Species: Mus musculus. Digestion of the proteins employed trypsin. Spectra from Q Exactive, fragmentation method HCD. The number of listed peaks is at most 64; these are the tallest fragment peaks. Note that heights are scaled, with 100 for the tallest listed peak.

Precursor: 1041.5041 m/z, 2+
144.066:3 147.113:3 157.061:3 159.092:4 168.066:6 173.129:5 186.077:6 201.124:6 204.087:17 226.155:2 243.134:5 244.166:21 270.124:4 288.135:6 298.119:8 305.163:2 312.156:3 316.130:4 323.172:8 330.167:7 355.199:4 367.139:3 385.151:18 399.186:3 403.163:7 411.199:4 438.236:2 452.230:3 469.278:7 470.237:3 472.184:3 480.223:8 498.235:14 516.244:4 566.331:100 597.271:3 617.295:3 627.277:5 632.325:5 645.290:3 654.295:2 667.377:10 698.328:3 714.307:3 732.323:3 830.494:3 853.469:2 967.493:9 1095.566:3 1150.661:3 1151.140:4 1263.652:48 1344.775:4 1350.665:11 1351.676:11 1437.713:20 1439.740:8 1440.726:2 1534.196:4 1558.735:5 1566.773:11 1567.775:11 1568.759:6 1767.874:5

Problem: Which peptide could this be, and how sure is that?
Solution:
* EWSLESSPAQNWTPPQPK	very strong, 99%

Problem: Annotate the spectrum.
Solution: 566.331 (y5), 1263.652 (y11), 244.166 (y2), 1437.713 (y13), 385.151 (b3-H2O), 498.235 (b4-H2O), 1567.775 (y14 13C), 1566.773 (y14), 667.377 (y6), 967.493 (y8), 323.172 (internal PPQ), 298.119 (b2-H2O), 403.163 (b3), 330.167 (internal SLE), 469.278 (y4), 288.135 (a2), 201.124 (internal SL), 627.277 (b5-H2O), 632.325 (y11(2+)), 243.134 (internal LE), 173.129 (internal SL-CO), 159.092 (imm(W)), 316.130 (b2), 355.199 (y3-NH3), 516.244 (b4), 411.199 (internal PAQN), 1095.566 (y9), 645.290 (b5), 732.323 (b6), 714.307 (b6-H2O), 698.328 (internal PAQNWT), 147.113 (y1), 312.156 (internal SLE-H2O), 617.295 (a5), 853.469 (y7), 226.155 (y2-H2O)

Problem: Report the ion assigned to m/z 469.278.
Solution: The ion y4 gives the peak at m/z 469.278; it corresponds to the last 4 residues (PQPK), charge 1+.

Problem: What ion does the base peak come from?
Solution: It is y5 at m/z 566.331: the last 5 residues (PPQPK), charge 1+.

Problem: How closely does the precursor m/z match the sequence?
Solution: Computed m/z 1041.5000, giving +4.0 ppm error.

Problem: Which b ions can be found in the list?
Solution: b2, b3, b4, b5 and b6.